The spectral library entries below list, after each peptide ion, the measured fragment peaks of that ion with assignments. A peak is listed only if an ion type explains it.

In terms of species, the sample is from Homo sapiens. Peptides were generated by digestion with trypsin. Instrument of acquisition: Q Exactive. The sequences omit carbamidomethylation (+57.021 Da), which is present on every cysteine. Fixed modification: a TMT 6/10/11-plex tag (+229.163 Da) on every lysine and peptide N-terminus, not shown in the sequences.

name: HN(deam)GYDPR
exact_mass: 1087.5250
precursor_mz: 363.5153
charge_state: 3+
mz_array: [110.071,112.087,136.075,145.060,157.108,158.092,173.055,175.119,184.118,230.170,241.631,254.160,255.144,270.142,272.171,279.097,339.233,367.228,482.255,511.280,521.265,539.276,674.344,702.336]
intensity_array: [18,7,67,2,3,14,1,70,23,42,18,6,14,15,100,1,12,31,18,2,1,19,4,1]
annotation: ["imm. H","imm. R-NH3","imm. Y","N(deam)G-CO internal","y1-H2O","y1-NH3","N(deam)G internal","y1","b1++","intact tag","b2++","y2-H2O","y2-NH3","b3++","y2","YD internal","a1","b1","b2","a3","b3-H2O","b3","a4","b4"]
Assignment confidence: probable

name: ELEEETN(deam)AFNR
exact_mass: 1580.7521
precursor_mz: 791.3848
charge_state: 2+
mz_array: [112.086,120.081,157.108,158.092,159.076,175.119,187.071,215.139,217.082,230.170,241.082,243.133,259.093,262.119,272.135,289.161,331.217,359.212,372.177,419.202,436.229,444.300,472.297,507.267,573.344,601.338,702.386,723.344,730.380,852.384,859.421,981.424,1057.488,1075.497,1146.541,1223.550]
intensity_array: [20,47,5,42,8,100,7,11,15,57,10,9,11,7,23,6,33,46,6,5,6,13,18,84,7,35,7,10,34,14,23,9,6,41,14,11]
annotation: ["imm. R-NH3","imm. F","y1-H2O","y1-NH3","N(deam)A-CO internal","y1","N(deam)A internal","LE-CO internal","TN(deam) internal","intact tag","EE-H2O internal","LE internal","EE internal","FN internal","y2-NH3","y2","a1","b1","LEE internal","y3-NH3","y3","a2","b2","y4","a3","b3","a4","y6","b4","y7","b5","y8","b7-H2O","b7","b8","y10"]
Assignment confidence: secure

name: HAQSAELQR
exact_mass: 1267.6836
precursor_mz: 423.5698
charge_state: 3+
mz_array: [110.071,112.087,141.066,158.093,159.076,173.092,175.119,183.076,184.118,201.087,219.636,230.170,242.150,270.108,275.152,283.666,286.151,288.119,303.177,318.176,318.670,327.182,339.234,367.229,399.235,407.212,410.271,416.261,438.266,527.294,545.304,566.325,616.340,625.359,635.348,653.356,685.362,703.372,814.406]
intensity_array: [50,6,3,13,11,3,52,2,28,8,4,93,9,5,2,7,21,11,8,6,3,3,31,100,7,2,7,29,37,7,25,5,16,3,4,3,4,24,8]
annotation: ["imm. H","imm. R-NH3","SA-H2O internal","y1-NH3","SA internal","AE-CO internal","y1","AE-H2O internal","b1++","AE internal","b2++","intact tag","LQ internal","SAE-H2O internal","b3-NH3++","b3++","y2-NH3","SAE internal","y2","b4-H2O++","b4-NH3++","b4++","a1","b1","y3-NH3","y7-H2O++","a2","y3","b2","y4-H2O","y4","b3","y5","a4","b4-H2O","b4","y6-H2O","y6","y7-NH3"]
Assignment confidence: secure

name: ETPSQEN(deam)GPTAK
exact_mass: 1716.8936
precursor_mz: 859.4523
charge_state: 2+
mz_array: [155.081,171.112,199.108,216.097,230.170,331.217,359.212,359.246,376.275,414.196,432.264,442.192,442.248,447.312,460.260,548.360,557.220,616.350,627.406,644.345,645.410,684.421,702.433,744.405,772.404,800.438,817.458,873.448,901.443,946.502,998.461,1016.471,1073.488,1161.584,1258.645]
intensity_array: [2,3,2,2,100,27,45,2,43,2,17,3,2,32,34,3,2,4,2,5,18,4,89,3,8,2,14,5,8,5,3,25,2,3,5]
annotation: ["GP internal","TP-CO internal","TP internal","SQ internal","intact tag","a1","b1","y1-NH3","y1","TPSQ internal","a2","PSQE internal","b2-H2O","y2","b2","y3","PSQEN(deam) internal","a4","y4-H2O","b4","y4","y5-H2O","y5","a5","b5","y6-NH3","y6","a6","b6","y7","b7-H2O","b7","b8","y9","y10"]
Assignment confidence: secure

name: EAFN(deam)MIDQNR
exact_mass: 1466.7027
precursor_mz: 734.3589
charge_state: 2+
mz_array: [112.087,120.081,157.108,158.092,175.119,217.136,219.079,229.118,230.170,243.108,244.093,245.131,247.074,263.102,272.135,289.160,331.217,334.139,358.136,359.212,360.157,399.209,400.193,402.253,417.219,430.249,475.186,515.219,532.247,549.321,577.317,645.332,692.344,759.346,776.370,795.391,823.383,873.386,874.367,891.396,908.474,936.470,1038.465,1051.495,1109.505]
intensity_array: [10,14,2,21,51,7,4,2,72,3,10,3,5,4,17,10,30,3,4,61,4,10,18,18,86,45,2,9,7,15,28,5,100,10,94,8,47,2,10,22,3,6,4,14,11]
annotation: ["imm. R-NH3","imm. F","y1-H2O","y1-NH3","y1","MI-CO internal","N(deam)M-CO internal","ID internal","intact tag","QN internal","DQ internal","MI internal","N(deam)M internal","FN(deam) internal","y2-NH3","y2","a1","AFN(deam) internal","DQN internal","b1","N(deam)MI internal","y3-H2O","y3-NH3","a2","y3","b2","N(deam)MID internal","y4-NH3","y4","a3","b3","y5","b4","y6-NH3","y6","a5","b5","y7-H2O","y7-NH3","y7","a6","b6","y8","b7","y9"]
Assignment confidence: secure